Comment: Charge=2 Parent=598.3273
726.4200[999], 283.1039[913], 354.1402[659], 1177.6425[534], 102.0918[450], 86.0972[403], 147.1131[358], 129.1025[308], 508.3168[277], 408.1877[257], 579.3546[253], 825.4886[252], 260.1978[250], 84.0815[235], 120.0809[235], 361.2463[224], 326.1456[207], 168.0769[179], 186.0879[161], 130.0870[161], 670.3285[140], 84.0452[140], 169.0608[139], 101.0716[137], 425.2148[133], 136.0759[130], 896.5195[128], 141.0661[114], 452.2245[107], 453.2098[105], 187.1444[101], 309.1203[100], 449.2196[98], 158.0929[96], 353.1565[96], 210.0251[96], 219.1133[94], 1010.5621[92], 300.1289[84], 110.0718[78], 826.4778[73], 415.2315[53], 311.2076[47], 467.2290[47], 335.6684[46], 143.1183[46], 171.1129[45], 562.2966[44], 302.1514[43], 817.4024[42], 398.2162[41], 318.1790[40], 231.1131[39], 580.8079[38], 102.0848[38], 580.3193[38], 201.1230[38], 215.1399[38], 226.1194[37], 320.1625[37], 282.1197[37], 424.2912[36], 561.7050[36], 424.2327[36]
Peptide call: QGNAVFAFTLK [very strong, 99%]
Chemical formula: C56H86N14O15 | Calculated monoisotopic mass: 1194.6397 Da | Error: +0.3 ppm | Intensity explained: 73% | Observed mass: 1194.640 Da | Stretches of unproven order: Q1-G2
Ions assigned: 147.1131 -> y1, 260.1978 -> y2, 361.2463 -> y3, 508.3168 -> y4, 579.3546 -> y5, 726.4200 -> y6, 825.4886 -> y7, 896.5195 -> y8, 1010.5621 -> y9, 186.0879 -> b2, 300.1289 -> b3, 129.1025 -> y1-18, 130.0870 -> y1-17, 168.0769 -> b2-18, 169.0608 -> b2-17, 282.1197 -> b3-18, 283.1039 -> b3-17, 353.1565 -> b4-18, 354.1402 -> b4-17, 452.2245 -> b5-18, 453.2098 -> b5-17, 670.3285 -> b7-18, 817.4024 -> b8-18, 101.0716 -> a1, 158.0929 -> a2, 143.1183 -> internal-AV-28, 171.1129 -> internal-AV, 187.1444 -> internal-TL-28, 215.1399 -> internal-TL, 219.1133 -> internal-FA, 302.1514 -> internal-AFT-18, 320.1625 -> internal-AFT, 467.2290 -> internal-FAFT, 84.0452 -> imm. Q-17, 84.0815 -> imm. K-17, 86.0972 -> imm. L/I, 120.0809 -> imm. F

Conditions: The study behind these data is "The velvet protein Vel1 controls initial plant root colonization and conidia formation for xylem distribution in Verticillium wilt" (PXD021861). The sample under study is from Verticillium dahliae JR2. The protein sample was treated with trypsin for digestion. Analysis was carried out on Q Exactive HF. These are deconvoluted peaks, so an ion of higher charge, the precursor included, can appear at its 1+ m/z.